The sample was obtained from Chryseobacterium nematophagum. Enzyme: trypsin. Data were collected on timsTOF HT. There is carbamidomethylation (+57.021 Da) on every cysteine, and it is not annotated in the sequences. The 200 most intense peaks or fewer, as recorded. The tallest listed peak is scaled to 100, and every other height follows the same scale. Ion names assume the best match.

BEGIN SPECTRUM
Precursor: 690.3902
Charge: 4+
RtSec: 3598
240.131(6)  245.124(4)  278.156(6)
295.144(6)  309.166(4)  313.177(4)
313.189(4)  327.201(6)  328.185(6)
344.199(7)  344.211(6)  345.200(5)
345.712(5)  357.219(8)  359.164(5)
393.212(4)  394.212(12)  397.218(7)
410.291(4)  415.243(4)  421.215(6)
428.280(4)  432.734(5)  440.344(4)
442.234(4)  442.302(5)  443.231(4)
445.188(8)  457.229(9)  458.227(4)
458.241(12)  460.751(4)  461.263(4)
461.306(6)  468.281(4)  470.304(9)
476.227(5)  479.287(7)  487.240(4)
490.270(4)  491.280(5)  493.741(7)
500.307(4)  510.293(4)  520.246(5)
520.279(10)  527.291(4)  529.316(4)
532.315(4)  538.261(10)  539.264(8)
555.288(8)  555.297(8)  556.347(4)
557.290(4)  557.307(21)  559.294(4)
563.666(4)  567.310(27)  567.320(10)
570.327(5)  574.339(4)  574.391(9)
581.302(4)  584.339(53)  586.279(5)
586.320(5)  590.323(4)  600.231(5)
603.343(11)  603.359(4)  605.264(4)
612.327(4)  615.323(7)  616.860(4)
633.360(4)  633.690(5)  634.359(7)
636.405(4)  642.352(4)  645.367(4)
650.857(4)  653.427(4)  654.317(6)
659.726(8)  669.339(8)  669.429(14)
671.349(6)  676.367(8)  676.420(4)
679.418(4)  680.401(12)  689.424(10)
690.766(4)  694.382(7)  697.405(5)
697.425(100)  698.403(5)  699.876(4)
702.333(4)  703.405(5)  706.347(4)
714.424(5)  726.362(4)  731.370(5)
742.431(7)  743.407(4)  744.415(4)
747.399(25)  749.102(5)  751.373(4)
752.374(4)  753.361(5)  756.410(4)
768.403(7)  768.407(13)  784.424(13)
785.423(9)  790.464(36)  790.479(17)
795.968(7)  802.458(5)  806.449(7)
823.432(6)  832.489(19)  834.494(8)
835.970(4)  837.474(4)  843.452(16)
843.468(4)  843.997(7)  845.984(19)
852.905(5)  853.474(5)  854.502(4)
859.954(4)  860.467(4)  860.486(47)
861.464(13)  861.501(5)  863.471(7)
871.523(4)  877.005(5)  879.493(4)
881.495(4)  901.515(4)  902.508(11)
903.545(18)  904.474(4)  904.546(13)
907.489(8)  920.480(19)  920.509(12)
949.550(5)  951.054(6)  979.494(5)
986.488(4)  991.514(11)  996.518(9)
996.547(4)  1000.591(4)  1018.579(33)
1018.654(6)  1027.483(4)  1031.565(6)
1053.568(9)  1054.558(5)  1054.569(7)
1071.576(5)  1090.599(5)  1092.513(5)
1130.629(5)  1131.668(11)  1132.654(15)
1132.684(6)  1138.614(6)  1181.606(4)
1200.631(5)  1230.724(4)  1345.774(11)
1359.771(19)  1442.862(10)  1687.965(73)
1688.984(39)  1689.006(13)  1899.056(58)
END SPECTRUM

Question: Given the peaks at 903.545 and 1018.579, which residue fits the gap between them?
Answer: The gap comes to 115.034. The residue that fits is asparagine (N) with deamidation, residue mass 115.027.

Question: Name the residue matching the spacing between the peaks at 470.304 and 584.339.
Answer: Here the gap is 114.035, a match for asparagine (N) with its residue mass of 114.043.

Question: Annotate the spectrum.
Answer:
240.131: b2-H2O
313.189: int(VNV)
327.201: int(VIN)
328.185: int(VIN(deam))
344.199: int(PFV)
442.302: a4
458.241: int(NPFV)
461.306: y4
470.304: b4
527.291: b9-H2O^2+
556.347: a5
557.307: int(PFVNV)
567.310: b5-NH3
574.391: y5
584.339: b5
633.690: y17^3+
669.339: int(PNPFVN)
669.429: a6
679.418: b6-H2O
680.401: b6-NH3
697.425: b6
790.464: y7
795.968: y14^2+
832.489: a7
835.970: y15-NH3^2+
843.452: b7-NH3
860.486: b7
901.515: y16^2+
903.545: y8
904.546: y8 isotope
1018.579: y9
1031.565: y18^2+
1053.568: b9-H2O
1054.558: b9-NH3
1054.569: b9-H2O isotope
1071.576: b9
1131.668: y10
1230.724: y11
1687.965: y15
1899.056: y17

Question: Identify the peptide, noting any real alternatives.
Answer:
- KEVINLYPNPFVNVIN(deam)ITDISKVK, probability 98%

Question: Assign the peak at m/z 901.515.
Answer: Peak m/z 901.515 -> y16^2+: the last 16 residues (NPFVNVINITDISKVK), charge 2+.

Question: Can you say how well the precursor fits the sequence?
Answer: The m/z calculates to 690.3902, so the error is 0.0 ppm.

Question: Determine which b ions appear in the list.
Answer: b4, b5, b6, b7 and b9.

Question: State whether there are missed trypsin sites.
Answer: 2 in total, after K1 and K22.